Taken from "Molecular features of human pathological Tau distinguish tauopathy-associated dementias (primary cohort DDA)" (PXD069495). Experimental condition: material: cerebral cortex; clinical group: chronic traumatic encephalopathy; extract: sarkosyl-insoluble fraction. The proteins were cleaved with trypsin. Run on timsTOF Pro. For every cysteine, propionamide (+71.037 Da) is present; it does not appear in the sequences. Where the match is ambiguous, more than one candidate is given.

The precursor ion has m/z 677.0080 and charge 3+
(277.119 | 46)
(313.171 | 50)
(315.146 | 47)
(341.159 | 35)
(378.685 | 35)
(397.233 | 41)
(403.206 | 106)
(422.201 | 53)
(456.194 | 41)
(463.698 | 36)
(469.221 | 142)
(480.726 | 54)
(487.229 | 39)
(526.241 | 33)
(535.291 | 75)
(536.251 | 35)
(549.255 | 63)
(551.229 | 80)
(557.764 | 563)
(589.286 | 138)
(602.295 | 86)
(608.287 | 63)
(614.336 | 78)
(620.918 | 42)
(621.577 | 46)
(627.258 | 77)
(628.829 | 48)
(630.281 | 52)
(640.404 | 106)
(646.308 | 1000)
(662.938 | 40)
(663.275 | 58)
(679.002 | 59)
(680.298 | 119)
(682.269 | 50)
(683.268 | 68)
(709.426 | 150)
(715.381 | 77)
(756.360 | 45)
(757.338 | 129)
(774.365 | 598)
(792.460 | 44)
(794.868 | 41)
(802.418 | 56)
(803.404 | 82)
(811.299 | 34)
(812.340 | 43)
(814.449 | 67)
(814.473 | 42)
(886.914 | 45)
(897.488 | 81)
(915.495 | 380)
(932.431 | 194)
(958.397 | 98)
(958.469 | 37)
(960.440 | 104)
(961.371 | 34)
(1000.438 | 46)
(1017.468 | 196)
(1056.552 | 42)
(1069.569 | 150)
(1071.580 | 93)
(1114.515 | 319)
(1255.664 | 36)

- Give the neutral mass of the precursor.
  Neutral mass: 2028.002 Da; formula: (m/z − 1.00728) × 3.

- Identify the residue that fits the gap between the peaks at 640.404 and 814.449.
  Delta = 174.045; match: cysteine (C) with propionamide (residue mass 174.046).

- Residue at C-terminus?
  R (arginine).

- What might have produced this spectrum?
  ISIKPTCTPGWQGWNNR
Probability correct: 0.99

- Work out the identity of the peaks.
  y5-NH3++ 315.15
int(PGW) 341.16
y3 403.21
int(PGWQ) 469.22
y7++ 480.73
int(PGWQG) 526.24
b10++ 535.29
y9-NH3++ 549.26
y9++ 557.76
y4 589.29
y10++ 608.29
b6 640.40
y5 646.31
y6-NH3 757.34
y6 774.37
b7 814.45
b8-H2O 897.49
b8 915.50
y16++ 958.47
y7 960.44
y8-NH3 1000.44
y8 1017.47
b10 1069.57
y9 1114.52
b11 1255.66